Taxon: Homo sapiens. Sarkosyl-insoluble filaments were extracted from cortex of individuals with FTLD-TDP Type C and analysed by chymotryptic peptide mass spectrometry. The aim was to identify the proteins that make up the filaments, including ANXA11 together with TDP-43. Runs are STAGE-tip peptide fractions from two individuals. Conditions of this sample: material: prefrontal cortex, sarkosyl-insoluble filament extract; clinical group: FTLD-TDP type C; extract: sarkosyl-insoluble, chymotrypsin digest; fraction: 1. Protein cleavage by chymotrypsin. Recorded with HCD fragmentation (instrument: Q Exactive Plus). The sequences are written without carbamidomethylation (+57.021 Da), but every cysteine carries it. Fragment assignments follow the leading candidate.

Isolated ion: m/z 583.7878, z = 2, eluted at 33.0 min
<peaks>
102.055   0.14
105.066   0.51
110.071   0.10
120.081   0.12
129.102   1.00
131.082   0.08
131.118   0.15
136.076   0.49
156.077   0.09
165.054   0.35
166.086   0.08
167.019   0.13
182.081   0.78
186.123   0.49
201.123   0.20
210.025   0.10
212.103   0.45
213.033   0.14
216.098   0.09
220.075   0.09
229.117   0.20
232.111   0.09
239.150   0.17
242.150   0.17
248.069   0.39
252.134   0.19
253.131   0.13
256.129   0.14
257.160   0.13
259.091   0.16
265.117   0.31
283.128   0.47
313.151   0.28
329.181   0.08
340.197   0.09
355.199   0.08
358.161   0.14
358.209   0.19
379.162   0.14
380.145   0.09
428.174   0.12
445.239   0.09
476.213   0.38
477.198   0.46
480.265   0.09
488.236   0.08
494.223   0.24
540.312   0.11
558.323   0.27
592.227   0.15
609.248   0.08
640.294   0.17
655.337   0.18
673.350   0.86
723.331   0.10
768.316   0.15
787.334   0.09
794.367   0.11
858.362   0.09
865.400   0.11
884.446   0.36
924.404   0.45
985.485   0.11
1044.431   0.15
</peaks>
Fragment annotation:
182.081,y1
283.128,y2
494.223,y4
609.248,y5
186.123,b2
257.160,b3
358.209,b4
445.239,b5
558.323,b6
673.350,b7
884.446,b9
985.485,b10
265.117,y2-H2O
379.162,y3-H2O
380.145,y3-NH3
476.213,y4-H2O
477.198,y4-NH3
592.227,y5-NH3
239.150,b3-H2O
340.197,b4-H2O
540.312,b6-H2O
655.337,b7-H2O
201.123,int SI
212.103,int PN
216.098,int NT
229.117,int ID
313.151,int PNT
428.174,int DPNT
136.076,imm(Y)
Ranked matches:
- GKATSIDPNTY - confident, 99%
Mods: none
Precursor error: -0.4 ppm
Intensity explained: 56%
Backbone bonds with an ion: 8 of 10
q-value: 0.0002
Neutral mass: 1165.561 Da
Residues the ladder does not order: G1-K2, P8-N9